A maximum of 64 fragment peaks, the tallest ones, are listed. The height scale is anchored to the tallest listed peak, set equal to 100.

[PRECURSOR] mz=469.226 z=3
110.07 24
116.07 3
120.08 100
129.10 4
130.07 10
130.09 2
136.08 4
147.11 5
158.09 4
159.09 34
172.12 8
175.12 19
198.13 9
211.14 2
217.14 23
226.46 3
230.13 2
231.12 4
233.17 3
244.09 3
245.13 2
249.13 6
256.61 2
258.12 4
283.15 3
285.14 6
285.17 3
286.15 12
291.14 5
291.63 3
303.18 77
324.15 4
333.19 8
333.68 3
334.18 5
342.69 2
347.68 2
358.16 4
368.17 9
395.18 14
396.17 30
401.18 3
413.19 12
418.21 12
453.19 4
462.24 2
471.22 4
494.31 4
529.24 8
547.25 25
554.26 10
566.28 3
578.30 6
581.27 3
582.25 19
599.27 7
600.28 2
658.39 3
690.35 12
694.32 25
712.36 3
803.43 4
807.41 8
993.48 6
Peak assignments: 110.07 is imm(H) | 120.08 is imm(F) | 158.09 is y1-NH3 | 159.09 is imm(W) | 175.12 is y1 | 244.09 is int. DQ | 258.12 is b2-H2O | 285.14 is int. FH | 285.17 is y2-H2O | 286.15 is y2-NH3 | 291.14 is b4-H2O²⁺ | 303.18 is y2 | 324.15 is int. HW | 347.68 is b5-H2O²⁺ | 395.18 is b3-H2O | 396.17 is b3-NH3 | 401.18 is y3-NH3 | 413.19 is b3 | 418.21 is y3 | 529.24 is y4-H2O | 547.25 is y4 | 581.27 is b4-H2O | 582.25 is b4-NH3 | 599.27 is b4 | 694.32 is y5 | 712.36 is b5 | 807.41 is y6 | 993.48 is y7
Sequence: QFHWLFEDQR 99%
Modified residues: none | Theoretical neutral mass: 1404.6575 Da | Matched intensity: 72% | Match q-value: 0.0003 | Stretches of unproven order: Q1-H3

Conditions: Digestion was done with trypsin. Ion dissociation was performed by HCD.